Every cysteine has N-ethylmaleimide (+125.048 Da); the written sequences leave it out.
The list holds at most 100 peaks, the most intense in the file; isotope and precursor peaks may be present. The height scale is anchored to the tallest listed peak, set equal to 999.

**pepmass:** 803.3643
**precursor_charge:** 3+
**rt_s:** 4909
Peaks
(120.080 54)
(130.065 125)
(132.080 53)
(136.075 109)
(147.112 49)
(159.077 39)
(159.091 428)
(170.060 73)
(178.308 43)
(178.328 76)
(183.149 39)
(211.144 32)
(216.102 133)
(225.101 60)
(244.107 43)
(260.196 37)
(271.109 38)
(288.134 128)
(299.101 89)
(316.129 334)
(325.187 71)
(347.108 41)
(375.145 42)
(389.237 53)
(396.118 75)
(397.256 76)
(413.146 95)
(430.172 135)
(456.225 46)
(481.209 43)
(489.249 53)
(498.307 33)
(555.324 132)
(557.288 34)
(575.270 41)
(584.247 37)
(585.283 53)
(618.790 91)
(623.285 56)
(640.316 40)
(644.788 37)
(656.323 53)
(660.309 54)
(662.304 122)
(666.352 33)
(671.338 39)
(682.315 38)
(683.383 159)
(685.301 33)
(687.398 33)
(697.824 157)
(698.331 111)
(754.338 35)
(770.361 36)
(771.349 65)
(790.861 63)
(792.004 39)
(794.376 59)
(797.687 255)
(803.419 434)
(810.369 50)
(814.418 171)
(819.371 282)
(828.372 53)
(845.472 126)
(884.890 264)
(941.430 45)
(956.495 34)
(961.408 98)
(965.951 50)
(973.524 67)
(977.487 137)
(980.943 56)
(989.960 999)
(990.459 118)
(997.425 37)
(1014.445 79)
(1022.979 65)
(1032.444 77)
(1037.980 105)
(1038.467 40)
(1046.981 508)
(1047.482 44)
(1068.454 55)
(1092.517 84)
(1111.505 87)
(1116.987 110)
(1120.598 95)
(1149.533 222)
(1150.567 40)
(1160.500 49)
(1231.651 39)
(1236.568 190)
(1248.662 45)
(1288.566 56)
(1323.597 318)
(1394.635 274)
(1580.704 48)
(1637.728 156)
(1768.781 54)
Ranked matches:
1. WENPLMGWASSGDYMQGTHLK	0.99
Mods: none
Cleavages seen: 20 of 20
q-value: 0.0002
Order not fixed by the main ion series: none
Fragment annotation: imm(Y) = 136.075, y1 = 147.112, internal AS = 159.077, imm(W) = 159.091, internal PL-CO = 183.149, internal PL = 211.144, internal GW = 244.107, y2 = 260.196, a2 = 288.134, b2 = 316.129, internal NPL = 325.187, y3 = 397.256, b3-NH3 = 413.146, b3 = 430.172, internal NPLM = 456.225, y8²⁺ = 489.249, y4 = 498.307, y5 = 555.324, y10²⁺ = 575.270, internal PLMGW = 585.283, y11²⁺ = 618.790, b5-NH3 = 623.285, b5 = 640.316, internal PLMGWA = 656.323, y18³⁺ = 660.309, y12²⁺ = 662.304, y6-NH3 = 666.352, y6 = 683.383, y13²⁺ = 697.824, y13²⁺ iso1 = 698.331, b6 = 771.349, y14²⁺ = 790.861, prec-NH3³⁺ = 797.687, b7-H2O = 810.369, y7 = 814.418, y15²⁺ = 819.371, b7 = 828.372, y16²⁺ = 884.890, y17²⁺ = 941.430, y8 = 977.487, y18-H2O²⁺ = 980.943, y18²⁺ = 989.960, y18²⁺ iso1 = 990.459, b8-NH3 = 997.425, b8 = 1014.445, y19-H2O²⁺ = 1037.980, y19-NH3²⁺ = 1038.467, y19²⁺ = 1046.981, y19²⁺ iso1 = 1047.482, b9-NH3 = 1068.454, y9 = 1092.517, y20²⁺ = 1111.505, y10 = 1149.533, y11 = 1236.568, y12 = 1323.597, y13 = 1394.635, y14 = 1580.704, y15 = 1637.728, y16 = 1768.781

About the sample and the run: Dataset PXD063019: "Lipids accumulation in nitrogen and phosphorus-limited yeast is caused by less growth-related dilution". The study covers Yarrowia lipolytica and Rhodotorula toruloides. The sample: strain: IFO0880; material: cells; method: label-free data-dependent acquisition, Orbitrap Fusion Lumos. The digestion used trypsin. For these spectra the fragmentation method was HCD.